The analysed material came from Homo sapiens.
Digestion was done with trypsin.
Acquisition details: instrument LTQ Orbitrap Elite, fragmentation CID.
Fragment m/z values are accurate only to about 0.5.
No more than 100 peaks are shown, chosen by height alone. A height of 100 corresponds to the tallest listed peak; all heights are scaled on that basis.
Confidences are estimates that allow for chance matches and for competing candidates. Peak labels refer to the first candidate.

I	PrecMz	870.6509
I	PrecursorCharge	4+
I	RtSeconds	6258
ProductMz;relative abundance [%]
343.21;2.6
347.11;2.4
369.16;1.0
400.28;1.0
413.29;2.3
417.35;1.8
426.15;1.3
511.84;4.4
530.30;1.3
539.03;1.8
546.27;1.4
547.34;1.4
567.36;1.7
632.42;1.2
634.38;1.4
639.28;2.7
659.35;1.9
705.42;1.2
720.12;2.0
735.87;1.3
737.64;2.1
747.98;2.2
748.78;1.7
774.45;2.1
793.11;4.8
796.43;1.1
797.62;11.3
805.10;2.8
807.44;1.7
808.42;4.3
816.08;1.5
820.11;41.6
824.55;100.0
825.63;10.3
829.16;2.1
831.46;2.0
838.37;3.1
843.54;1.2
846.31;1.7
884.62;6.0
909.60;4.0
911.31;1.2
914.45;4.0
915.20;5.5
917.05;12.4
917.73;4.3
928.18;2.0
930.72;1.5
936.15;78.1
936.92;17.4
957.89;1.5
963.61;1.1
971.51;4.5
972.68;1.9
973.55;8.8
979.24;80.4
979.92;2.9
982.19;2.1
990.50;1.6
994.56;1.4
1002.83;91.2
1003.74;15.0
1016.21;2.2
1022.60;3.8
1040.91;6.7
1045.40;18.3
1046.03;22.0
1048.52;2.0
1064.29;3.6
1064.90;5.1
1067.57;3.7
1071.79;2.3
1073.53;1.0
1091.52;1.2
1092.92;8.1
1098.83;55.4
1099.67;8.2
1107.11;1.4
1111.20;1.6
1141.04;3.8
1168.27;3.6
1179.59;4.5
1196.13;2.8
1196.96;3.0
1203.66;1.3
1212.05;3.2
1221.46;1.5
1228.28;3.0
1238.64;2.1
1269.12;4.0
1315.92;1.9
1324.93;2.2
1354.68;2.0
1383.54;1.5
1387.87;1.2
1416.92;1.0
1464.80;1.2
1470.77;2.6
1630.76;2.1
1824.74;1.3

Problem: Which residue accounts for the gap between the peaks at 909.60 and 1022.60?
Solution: It works out to 113.00, which fits leucine or isoleucine (L/I) (residue mass 113.08).

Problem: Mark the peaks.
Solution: 347.11 -> b(3); 511.84 -> y(9)^2+; 829.16 -> y(13)^2+; 838.37 -> y(7); 909.60 -> y(8); 917.05 -> y(22)^3+; 936.15 -> y(23)^3+; 971.51 -> y(15)^2+; 979.24 -> y(24)^3+; 1002.83 -> y(25)^3+; 1022.60 -> y(9); 1045.40 -> y(26)^3+; 1092.92 -> y(27)-18^3+ or y(27)-17^3+; 1098.83 -> y(27)^3+; 1238.64 -> b(11); 1470.77 -> y(12)

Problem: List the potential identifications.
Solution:
1. GEC[+57.0215]QAEGVLFFQGDREWFWDLATGTM[+15.9949]KER - 99%

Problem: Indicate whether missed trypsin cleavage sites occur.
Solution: The count is 2, after R15 and K27.

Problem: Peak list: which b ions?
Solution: b3 and b11.